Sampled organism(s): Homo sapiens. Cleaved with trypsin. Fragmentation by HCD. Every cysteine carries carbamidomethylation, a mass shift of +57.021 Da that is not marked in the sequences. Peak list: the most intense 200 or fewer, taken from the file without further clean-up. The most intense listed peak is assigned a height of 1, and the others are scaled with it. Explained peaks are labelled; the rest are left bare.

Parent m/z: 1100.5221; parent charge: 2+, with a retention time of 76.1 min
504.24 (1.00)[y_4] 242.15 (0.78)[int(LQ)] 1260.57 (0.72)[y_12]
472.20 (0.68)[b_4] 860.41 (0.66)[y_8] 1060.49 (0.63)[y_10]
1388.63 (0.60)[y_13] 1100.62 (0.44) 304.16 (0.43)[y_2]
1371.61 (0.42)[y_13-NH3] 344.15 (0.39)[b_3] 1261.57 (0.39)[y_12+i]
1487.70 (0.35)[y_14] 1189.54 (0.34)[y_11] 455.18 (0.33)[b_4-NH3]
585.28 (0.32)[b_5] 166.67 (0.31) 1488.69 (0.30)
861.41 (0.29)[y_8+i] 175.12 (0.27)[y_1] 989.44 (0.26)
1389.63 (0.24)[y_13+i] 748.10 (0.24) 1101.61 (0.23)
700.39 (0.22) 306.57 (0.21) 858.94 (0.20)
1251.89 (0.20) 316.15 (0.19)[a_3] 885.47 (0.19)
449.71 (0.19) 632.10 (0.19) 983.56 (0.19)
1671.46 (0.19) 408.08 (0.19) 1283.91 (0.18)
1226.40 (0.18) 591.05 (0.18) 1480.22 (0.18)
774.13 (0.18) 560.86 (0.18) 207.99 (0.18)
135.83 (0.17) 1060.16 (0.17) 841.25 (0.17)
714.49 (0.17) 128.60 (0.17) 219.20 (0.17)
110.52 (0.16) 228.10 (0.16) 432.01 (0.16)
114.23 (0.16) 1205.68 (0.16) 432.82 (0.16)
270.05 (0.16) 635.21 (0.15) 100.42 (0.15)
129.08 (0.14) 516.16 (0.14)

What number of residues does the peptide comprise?
20 residues.

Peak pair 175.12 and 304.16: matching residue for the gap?
Here the gap is 129.04, a match for glutamate (E) with its residue mass of 129.04.

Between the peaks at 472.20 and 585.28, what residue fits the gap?
The gap equals 113.08 and corresponds to leucine or isoleucine (L/I), which has a residue mass of 113.08.

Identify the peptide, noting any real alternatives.
- N(+0.98)DLQLQVQAEAEGLADAEER, probability 98%

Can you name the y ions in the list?
y1, y2, y4, y8, y10, y11, y12, y13 and y14.

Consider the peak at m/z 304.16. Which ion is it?
Identity of m/z 304.16: y_2 - the last 2 residues (ER), charge 1+.

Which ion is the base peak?
mz=504.24; ion=y_4; description=the last 4 residues (AEER), charge 1+